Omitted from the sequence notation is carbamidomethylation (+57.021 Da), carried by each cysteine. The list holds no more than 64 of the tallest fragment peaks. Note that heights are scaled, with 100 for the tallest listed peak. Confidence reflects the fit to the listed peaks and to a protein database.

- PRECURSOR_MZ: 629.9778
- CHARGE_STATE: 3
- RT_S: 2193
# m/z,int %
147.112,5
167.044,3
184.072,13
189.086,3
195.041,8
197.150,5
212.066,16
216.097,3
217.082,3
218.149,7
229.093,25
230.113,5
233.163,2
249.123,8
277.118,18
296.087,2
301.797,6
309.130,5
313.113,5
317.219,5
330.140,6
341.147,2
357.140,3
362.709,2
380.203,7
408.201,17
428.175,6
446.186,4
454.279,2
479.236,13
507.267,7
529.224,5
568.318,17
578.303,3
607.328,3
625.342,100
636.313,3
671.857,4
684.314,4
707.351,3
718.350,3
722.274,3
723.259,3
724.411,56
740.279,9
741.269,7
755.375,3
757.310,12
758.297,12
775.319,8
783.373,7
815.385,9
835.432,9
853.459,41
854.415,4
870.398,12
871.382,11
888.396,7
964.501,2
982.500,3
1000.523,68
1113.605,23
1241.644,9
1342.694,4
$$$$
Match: NNTSETGAIFEVGGGHVAK [very strong, 99%]
Mods: none; Monoisotopic mass: 1886.9123 Da; Explained intensity: 75%; Cleavages seen: 14 of 18; Taxon: Sordaria macrospora; Measured neutral mass: 1886.912 Da; Order taken from the database: S4-E5, G7-A8
Peak identities: 147.112 -> y1 | 189.086 -> TS internal | 212.066 -> b2-NH3 | 216.097 -> NT internal | 217.082 -> SE internal | 218.149 -> y2 | 229.093 -> b2 | 230.113 -> TGA internal | 249.123 -> FE-CO internal | 277.118 -> FE internal | 309.130 -> GGGH internal | 313.113 -> b3-NH3 | 317.219 -> y3 | 330.140 -> b3 | 362.709 -> y8^2 | 454.279 -> y4 | 568.318 -> y6 | 625.342 -> y7 | 671.857 -> y14^2 | 724.411 -> y8 | 757.310 -> b8-H2O | 758.297 -> b8-NH3 | 775.319 -> b8 | 835.432 -> y9-H2O | 853.459 -> y9 | 870.398 -> b9-H2O | 871.382 -> b9-NH3 | 888.396 -> b9 | 982.500 -> y10-H2O | 1000.523 -> y10 | 1113.605 -> y11 | 1241.644 -> y13 | 1342.694 -> y14

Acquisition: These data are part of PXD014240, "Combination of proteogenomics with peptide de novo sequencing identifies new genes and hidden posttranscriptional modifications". Biological source: Sordaria macrospora. Sample details: strain: R19027 (wild type); genotype: wild type; genome: PRJNA391581; material: mycelium; time: 7 days; medium: BMM liquid medium; method: trypsin digestion, pH 8. Proteolysis was carried out with trypsin.